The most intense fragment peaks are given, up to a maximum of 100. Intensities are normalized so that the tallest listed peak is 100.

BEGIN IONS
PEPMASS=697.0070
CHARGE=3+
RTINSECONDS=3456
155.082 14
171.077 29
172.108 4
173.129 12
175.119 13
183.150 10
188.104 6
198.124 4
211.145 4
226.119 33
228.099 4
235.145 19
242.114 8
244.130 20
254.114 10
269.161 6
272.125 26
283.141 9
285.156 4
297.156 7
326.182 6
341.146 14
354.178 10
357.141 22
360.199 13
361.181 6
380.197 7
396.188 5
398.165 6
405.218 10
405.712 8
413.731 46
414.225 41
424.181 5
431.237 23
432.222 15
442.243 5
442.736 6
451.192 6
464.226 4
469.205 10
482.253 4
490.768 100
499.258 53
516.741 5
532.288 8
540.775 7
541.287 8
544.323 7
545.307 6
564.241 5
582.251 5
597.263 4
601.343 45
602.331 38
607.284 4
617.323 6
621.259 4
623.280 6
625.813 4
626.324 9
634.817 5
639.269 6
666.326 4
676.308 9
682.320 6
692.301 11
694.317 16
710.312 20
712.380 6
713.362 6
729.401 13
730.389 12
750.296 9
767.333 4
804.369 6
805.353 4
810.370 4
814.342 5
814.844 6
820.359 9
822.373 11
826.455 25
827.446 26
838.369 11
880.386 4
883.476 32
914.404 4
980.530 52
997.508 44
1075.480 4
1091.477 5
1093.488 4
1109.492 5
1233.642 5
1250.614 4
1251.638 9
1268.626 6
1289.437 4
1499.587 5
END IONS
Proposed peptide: GSPGADGPAGSPGTPGPQGIAGQR (confidence 0.98)
Modifications: none
Theoretical neutral mass: 2087.9984 Da
Intensity explained: 43%
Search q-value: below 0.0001
Residues the ladder does not order: G1-P3, G4-P8, S11-G13, G22-Q23
Ions assigned: y1 at 175.119 | y3 at 360.199 | y4 at 431.237 | y5 at 544.323 | y6 at 601.343 | y7 at 729.401 | y8 at 826.455 | y8^2 at 413.731 | y9 at 883.476 | y9^2 at 442.243 | y10 at 980.530 | y10^2 at 490.768 | y11^2 at 541.287 | b3 at 242.114 | b8 at 639.269 | b9 at 710.312 | b10 at 767.333 | b14 at 1109.492 | y7-17 at 712.380 | y8-17^2 at 405.218 | y10-17^2 at 482.253 | y11-18^2 at 532.288 | b8-18 at 621.259 | b9-18 at 692.301 | b14-18 at 1091.477 | a9 at 682.320 | PGA internal at 226.119 | GPQ internal at 283.141 | PGAD internal at 341.146 | PGADG internal at 398.165

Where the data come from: Peptides were generated by digestion with trypsin. Run on Q Exactive HF, fragmented with HCD.